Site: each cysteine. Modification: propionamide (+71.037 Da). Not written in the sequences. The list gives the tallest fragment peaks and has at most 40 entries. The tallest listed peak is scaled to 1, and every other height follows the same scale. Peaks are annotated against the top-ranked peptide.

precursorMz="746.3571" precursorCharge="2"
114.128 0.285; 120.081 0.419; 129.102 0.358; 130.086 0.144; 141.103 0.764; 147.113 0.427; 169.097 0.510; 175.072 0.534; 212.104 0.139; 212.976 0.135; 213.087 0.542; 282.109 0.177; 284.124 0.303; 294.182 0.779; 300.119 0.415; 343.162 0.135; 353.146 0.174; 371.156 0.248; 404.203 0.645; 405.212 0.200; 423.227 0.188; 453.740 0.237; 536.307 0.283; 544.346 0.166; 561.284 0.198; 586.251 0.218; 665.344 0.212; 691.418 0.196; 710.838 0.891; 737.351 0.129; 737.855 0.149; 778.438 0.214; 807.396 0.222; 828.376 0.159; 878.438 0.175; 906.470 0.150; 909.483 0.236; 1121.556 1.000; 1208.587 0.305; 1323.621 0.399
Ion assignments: y1 (147.113), y2 (294.182), y3 (423.227), y4 (536.307), y5 (665.344), y6 (778.438), y7 (909.483), y9 (1121.556), y9^2 (561.284), y10 (1208.587), y11 (1323.621), y12^2 (710.838), b2 (169.097), b3 (284.124), b4 (371.156), y1-H2O (129.102), y1-NH3 (130.086), y3-H2O (405.212), b4-H2O (353.146), a2 (141.103), a4 (343.162), p-H2O^2 (737.351), p-NH3^2 (737.855), internal-PN(+0.98) (213.087), internal-PN(+0.98)S-H2O (282.109), internal-PN(+0.98)S (300.119), internal-PDMLE (586.251), imm. F (120.081)
Peptide: APN(+0.98)SPDMLEIEFK
Match confidence: 0.99
Mods: deamidation on N3
Monoisotopic mass: 1490.6963 Da
Error: +2.2 ppm
From protein: Argininosuccinate synthase (ASS1, P14568)
Protein's organism: Bos taurus
Measured neutral mass: 1490.700 Da
Order taken from the database: P5-D6

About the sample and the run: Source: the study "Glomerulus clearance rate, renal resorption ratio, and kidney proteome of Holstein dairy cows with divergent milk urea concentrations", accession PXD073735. The specimen is from Bos taurus. Sample conditions: strain: German Holstein; material: kidney cortex and medulla; medium: total mixed ration, 15% crude protein. Protease used: trypsin. Data acquired on Q Exactive HF.